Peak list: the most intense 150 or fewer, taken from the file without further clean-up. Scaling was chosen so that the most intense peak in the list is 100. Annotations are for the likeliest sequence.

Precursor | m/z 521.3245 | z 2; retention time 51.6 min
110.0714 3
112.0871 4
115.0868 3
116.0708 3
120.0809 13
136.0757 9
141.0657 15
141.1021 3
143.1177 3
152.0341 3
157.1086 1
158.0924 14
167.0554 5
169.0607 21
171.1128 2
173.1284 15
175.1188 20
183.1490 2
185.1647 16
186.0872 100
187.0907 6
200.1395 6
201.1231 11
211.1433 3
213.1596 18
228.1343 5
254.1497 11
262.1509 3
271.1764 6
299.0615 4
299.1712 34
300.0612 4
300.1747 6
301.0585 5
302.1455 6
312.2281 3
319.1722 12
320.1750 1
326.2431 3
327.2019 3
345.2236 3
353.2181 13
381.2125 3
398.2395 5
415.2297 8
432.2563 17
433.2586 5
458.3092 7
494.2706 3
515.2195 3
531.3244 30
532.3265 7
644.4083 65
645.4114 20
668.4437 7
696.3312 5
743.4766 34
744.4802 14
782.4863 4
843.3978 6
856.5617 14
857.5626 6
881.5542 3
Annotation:
mz,ion
112.0871,R-NH3 immonium
143.1177,int(LG-CO)
157.1086,y1-H2O
158.0924,a2
169.0607,b2-NH3
171.1128,int(LG)
175.1188,y1
185.1647,int(LV-CO)
186.0872,b2
187.0907,b2 isotope
200.1395,int(NL-CO)
213.1596,int(LV)
228.1343,int(NL)
262.1509,y2
271.1764,a3
299.1712,b3
300.1747,b3 isotope
302.1455,y3-NH3
312.2281,int(VLV)
319.1722,y3
320.1750,y3 isotope
326.2431,int(LVL)
327.2019,int(NLV)
381.2125,b4-NH3
398.2395,b4
415.2297,y4-NH3
432.2563,y4
433.2586,y4 isotope
531.3244,y5
532.3265,y5 isotope
644.4083,y6
645.4114,y6 isotope
743.4766,y7
744.4802,y7 isotope
856.5617,y8
857.5626,y8 isotope
Best candidate: ANLVLVLGSR (99%)
PTMs: none
Theoretical neutral mass: 1040.6342 Da
Mass error: +0.2 ppm
Cleavages seen: 8 of 9
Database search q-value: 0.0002
Observed mass: 1040.634 Da
Order not fixed by the main ion series: A1-N2

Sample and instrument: Sample species: Synechococcus elongatus PCC 7942 = FACHB-805. Isolated thylakoid membranes digested in-solution with trypsin (Rapigest, ammonium bicarbonate), C18 StageTip desalting; nanoLC-MS/MS on a Q Exactive in data-dependent top-10 mode; label-free quantification in Progenesis QI. Experimental condition: strain: PCC 7942; material: isolated thylakoid membranes; genotype: wild type; medium: BG11; treatment: growth light (40 µmol photons m-2 s-1); time: 14 days. Digest: trypsin. Instrument used: Q Exactive.